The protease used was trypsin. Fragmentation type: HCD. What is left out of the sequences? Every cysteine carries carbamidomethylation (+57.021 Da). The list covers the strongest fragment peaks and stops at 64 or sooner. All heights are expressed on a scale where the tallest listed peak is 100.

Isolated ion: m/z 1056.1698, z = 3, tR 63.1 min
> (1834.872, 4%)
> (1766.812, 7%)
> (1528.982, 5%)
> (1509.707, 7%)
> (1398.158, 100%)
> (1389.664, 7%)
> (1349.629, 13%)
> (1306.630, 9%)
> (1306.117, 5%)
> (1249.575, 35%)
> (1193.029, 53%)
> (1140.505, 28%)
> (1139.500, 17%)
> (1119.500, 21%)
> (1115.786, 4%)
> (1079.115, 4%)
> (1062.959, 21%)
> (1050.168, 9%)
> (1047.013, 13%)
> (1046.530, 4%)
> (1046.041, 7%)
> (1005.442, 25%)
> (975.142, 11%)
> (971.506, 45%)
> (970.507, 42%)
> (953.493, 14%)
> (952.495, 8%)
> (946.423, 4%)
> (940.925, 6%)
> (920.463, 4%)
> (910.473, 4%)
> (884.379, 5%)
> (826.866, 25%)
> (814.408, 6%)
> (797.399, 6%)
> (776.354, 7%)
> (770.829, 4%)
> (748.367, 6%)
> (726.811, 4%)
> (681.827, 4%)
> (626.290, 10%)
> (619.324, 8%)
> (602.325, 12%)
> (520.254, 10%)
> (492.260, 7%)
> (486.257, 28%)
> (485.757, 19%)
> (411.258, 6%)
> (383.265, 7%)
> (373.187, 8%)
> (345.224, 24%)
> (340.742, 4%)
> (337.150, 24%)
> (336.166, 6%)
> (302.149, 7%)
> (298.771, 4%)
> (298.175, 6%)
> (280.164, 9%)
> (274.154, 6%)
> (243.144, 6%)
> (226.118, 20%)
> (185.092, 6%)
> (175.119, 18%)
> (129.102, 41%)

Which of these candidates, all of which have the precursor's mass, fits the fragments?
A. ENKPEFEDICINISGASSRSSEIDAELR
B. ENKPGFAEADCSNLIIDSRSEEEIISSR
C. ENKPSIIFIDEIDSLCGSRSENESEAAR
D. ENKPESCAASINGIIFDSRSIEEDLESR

C; ENKPSIIFIDEIDSLCGSRSENESEAAR.

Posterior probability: 99%
Annotation: 175.119 = y1 | 185.092 = internal PS | 226.118 = b4-H2O^2 | 243.144 = internal NK | 280.164 = internal PSI-H2O | 298.175 = internal PSI | 411.258 = internal PSII | 726.811 = y13^2 | 776.354 = y7 | 826.866 = y15^2 | 884.379 = y16^2 | 940.925 = y17^2 | 975.142 = y26^3 | 1005.442 = y18^2 | 1050.168 = precursor-H2O^3 | 1062.959 = y19^2 | 1119.500 = y20^2 | 1193.029 = y21^2 | 1249.575 = y22^2 | 1306.117 = y23^2 | 1349.629 = y24^2 | 1398.158 = y25^2